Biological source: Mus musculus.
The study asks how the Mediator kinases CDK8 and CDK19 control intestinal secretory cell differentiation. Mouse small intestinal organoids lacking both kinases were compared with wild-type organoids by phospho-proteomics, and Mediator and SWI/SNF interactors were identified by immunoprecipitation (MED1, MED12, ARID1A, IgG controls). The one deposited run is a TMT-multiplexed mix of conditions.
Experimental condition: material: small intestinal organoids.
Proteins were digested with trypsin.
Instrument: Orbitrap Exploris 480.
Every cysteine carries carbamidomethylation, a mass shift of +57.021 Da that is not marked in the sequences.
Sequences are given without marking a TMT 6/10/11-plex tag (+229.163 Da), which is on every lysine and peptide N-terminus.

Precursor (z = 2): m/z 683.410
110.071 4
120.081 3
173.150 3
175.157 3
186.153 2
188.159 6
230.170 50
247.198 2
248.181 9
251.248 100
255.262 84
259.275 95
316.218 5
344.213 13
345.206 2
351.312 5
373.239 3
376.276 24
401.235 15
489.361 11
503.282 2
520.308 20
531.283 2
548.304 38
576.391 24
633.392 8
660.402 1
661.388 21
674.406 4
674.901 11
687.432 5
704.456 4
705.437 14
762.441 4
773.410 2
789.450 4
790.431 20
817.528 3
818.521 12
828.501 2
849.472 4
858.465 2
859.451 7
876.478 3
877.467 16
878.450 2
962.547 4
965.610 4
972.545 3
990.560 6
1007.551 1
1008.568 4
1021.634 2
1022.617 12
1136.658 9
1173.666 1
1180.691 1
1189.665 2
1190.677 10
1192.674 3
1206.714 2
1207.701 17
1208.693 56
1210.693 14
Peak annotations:
376.276: y1
489.361: y2
576.391: y3
705.437: y4
818.521: y5
1022.617: y7
344.213: b1
401.235: b2
548.304: b3
661.388: b4
790.431: b5
877.467: b6
687.432: y4-H2O
531.283: b3-NH3
773.410: b5-NH3
859.451: b6-H2O
972.545: b7-H2O
316.218: a1
373.239: a2
520.308: a3
633.392: a4
762.441: a5
849.472: a6
674.406: precursor-H2O++
674.901: precursor-NH3++
120.081: imm F
230.170: intact tag
Peptide call: NGFIQ[+0.9840]SLK (prob. 99%)
Modifications: deamidation on Q5
Backbone bonds with an ion: 7 of 7
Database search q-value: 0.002
Protein's organism: Staphylococcus aureus